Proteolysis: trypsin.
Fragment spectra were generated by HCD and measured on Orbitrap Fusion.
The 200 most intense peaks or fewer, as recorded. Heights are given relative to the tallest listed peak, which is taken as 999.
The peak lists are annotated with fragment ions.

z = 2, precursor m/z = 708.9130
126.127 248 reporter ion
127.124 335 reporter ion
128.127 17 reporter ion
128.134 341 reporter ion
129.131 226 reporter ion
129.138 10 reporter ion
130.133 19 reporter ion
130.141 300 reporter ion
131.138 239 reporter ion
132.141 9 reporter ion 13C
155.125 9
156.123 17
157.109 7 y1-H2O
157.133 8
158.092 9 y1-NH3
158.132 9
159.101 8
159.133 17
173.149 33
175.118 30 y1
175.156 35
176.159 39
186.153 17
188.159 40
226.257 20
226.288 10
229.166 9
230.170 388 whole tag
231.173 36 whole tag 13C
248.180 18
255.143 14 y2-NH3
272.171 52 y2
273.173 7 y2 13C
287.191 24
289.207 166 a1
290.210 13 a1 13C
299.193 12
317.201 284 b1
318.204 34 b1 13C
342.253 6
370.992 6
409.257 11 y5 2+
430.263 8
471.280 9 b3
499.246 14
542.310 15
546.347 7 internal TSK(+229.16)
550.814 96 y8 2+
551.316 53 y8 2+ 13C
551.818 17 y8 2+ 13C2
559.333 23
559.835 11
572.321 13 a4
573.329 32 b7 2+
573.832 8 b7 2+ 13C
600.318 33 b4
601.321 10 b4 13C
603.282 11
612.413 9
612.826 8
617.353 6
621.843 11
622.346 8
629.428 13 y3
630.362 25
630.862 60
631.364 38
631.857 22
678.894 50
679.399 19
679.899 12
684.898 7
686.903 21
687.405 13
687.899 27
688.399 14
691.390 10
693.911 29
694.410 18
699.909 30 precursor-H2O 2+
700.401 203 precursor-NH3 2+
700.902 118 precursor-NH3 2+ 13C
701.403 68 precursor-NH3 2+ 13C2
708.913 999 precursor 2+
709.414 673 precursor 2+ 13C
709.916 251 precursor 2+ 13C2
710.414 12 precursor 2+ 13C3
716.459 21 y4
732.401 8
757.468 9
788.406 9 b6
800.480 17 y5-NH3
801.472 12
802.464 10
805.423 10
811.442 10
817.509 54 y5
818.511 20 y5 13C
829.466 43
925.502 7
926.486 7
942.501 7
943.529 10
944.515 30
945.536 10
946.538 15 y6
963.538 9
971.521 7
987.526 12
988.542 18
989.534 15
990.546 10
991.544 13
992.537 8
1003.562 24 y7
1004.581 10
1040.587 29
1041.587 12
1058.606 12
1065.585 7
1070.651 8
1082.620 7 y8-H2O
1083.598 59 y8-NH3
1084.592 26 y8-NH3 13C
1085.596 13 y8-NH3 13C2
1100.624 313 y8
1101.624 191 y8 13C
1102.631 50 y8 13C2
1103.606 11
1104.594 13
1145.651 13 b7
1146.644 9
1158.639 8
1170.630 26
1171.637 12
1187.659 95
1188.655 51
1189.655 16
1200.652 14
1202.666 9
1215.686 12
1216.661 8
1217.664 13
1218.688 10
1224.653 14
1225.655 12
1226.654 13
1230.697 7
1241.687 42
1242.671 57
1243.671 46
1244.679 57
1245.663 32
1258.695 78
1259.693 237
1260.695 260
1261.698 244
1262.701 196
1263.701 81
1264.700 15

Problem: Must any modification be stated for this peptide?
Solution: Yes, list a TMT 6/10/11-plex tag on the N-terminus and a TMT 6/10/11-plex tag on K7.

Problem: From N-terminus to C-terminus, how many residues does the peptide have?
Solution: Residues: 9.

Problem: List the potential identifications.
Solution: (+229.16)-SPGETSK(+229.16)PR
Match confidence: 0.99
Next best: n/a

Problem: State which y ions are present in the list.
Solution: y1, y2, y3, y4, y5, y6, y7 and y8.

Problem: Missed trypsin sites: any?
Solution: No.

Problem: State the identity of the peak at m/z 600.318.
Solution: At m/z 600.318 the ion is b4, which denotes the first 4 residues (SPGE), charge 1+.

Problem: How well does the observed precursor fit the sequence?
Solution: Taking 708.9142 as the calculated m/z, the error equals -1.7 ppm.